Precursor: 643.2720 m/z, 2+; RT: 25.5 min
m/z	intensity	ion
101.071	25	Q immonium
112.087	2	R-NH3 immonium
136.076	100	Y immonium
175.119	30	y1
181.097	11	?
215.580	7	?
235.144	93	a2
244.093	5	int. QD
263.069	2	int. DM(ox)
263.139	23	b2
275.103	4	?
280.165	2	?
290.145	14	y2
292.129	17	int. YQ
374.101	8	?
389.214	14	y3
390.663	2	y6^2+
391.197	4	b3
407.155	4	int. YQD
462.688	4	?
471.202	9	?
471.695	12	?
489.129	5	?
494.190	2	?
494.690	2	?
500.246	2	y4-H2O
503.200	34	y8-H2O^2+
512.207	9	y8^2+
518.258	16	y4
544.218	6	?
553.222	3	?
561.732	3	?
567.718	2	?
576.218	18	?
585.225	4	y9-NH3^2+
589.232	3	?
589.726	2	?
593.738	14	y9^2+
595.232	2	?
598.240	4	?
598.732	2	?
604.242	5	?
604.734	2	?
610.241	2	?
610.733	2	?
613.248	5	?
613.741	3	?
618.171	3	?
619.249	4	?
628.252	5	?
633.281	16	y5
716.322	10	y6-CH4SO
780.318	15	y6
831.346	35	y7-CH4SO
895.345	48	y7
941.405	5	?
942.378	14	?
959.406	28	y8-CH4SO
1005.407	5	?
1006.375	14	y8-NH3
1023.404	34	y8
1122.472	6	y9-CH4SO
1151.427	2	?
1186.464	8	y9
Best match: VYQDM(ox)DEVDR (99%)
Precursor mass error: +0.2 ppm | Share of listed intensity explained: 79% | Bond coverage: 9 of 9 | From protein: Sporulation-specific protein 22 (SPO22, P40511) | Position in protein: 510-519 | Organism: Saccharomyces cerevisiae | Order not fixed by the main ion series: none

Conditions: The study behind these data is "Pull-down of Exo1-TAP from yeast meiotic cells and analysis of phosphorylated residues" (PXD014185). Organism of origin: Saccharomyces cerevisiae. The digestion used trypsin. Note that the data were acquired on Q Exactive HF-X with HCD fragmentation.